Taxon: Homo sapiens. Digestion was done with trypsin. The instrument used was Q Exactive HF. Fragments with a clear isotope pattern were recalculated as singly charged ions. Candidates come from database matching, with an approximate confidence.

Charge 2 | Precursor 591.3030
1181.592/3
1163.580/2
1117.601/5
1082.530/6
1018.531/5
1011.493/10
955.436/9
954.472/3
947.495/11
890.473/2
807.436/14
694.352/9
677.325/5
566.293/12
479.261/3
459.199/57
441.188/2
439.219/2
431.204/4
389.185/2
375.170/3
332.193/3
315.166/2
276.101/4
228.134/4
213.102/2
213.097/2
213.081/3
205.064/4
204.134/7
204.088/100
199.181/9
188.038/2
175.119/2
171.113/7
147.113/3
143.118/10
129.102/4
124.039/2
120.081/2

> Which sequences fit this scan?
{"VAGM(ox)LQSFQGK": "near certain"}

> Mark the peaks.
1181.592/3 parent+
1163.580/2 unknown
1117.601/5 unknown
1082.530/6 y10+
1018.531/5 y10-CH4SO+
1011.493/10 y9+
955.436/9 unknown
954.472/3 y8+
947.495/11 y9-CH4SO+
890.473/2 y8-CH4SO+
807.436/14 y7+
694.352/9 y6+
677.325/5 y6-NH3+
566.293/12 y5+
479.261/3 y4+
459.199/57 unknown
441.188/2 unknown
439.219/2 unknown
431.204/4 unknown
389.185/2 int(M(ox)LQ)
375.170/3 b4+
332.193/3 y3+
315.166/2 y3-NH3+
276.101/4 int(AGM(ox))
228.134/4 b3+
213.102/2 unknown
213.097/2 unknown
213.081/3 unknown
205.064/4 unknown
204.134/7 y2+
204.088/100 unknown
199.181/9 unknown
188.038/2 unknown
175.119/2 unknown
171.113/7 b2+
147.113/3 y1+
143.118/10 a2+
129.102/4 y1-H2O+
124.039/2 unknown
120.081/2 F immonium

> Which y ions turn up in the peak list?
y1, y2, y3, y4, y5, y6, y7, y8, y9 and y10.

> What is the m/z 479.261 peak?
The identity of the m/z 479.261 peak is y4+: the last 4 residues (FQGK), charge 1+.

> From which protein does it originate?
NADH-ubiquinone oxidoreductase 75 kDa subunit, mitochondrial (NDUFS1, P28331), residues 326 to 336.

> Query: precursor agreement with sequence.
By calculation the m/z is 591.3028, which means an error of +0.3 ppm.